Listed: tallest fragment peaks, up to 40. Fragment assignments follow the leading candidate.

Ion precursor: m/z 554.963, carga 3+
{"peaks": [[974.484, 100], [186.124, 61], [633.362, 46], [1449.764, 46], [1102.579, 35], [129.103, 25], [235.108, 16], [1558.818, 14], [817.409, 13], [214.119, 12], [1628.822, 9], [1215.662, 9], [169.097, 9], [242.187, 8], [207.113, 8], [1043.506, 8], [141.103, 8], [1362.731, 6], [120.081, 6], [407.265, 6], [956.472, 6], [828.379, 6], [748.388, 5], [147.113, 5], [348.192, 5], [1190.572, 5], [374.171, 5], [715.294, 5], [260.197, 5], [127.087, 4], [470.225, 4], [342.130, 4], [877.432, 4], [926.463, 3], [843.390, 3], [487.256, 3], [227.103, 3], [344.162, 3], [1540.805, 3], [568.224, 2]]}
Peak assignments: imm. F 120.081 | y1-H2O 129.103 | y1 147.113 | a2 186.124 | int(SF-CO) 207.113 | b2 214.119 | int(PE) 227.103 | int(SF) 235.108 | y2-H2O 242.187 | y2 260.197 | int(PED) 342.130 | int(SFI) 348.192 | int(PEF) 374.171 | y3 407.265 | int(KPED) 470.225 | int(PEFL) 487.256 | int(PEDPE) 568.224 | y5 633.362 | int(PEDPEF) 715.294 | y6 748.388 | y7 877.432 | y8-H2O 956.472 | y8 974.484 | y9 1102.579 | y10 1215.662 | y11 1362.731 | y12 1449.764
ID: NVSFIKPEDPEFLK
Posterior probability: 0.99
Modified residues: none
Calculated monoisotopic mass: 1661.8665 Da
Backbone bonds with an ion: 11 of 13
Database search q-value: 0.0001

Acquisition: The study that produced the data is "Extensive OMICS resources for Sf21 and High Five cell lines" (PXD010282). Species in the dataset: Spodoptera frugiperda and Trichoplusia ni. Sample details: strain: High Five; material: cells; extract: tryptic peptides, high pH reversed-phase prefractionated; method: MaxQuant Andromeda peak list, HCD FTMS. Proteins were subjected to digestion with trypsin. Where isotope peaks gave a fragment's charge, it was converted to its singly charged m/z.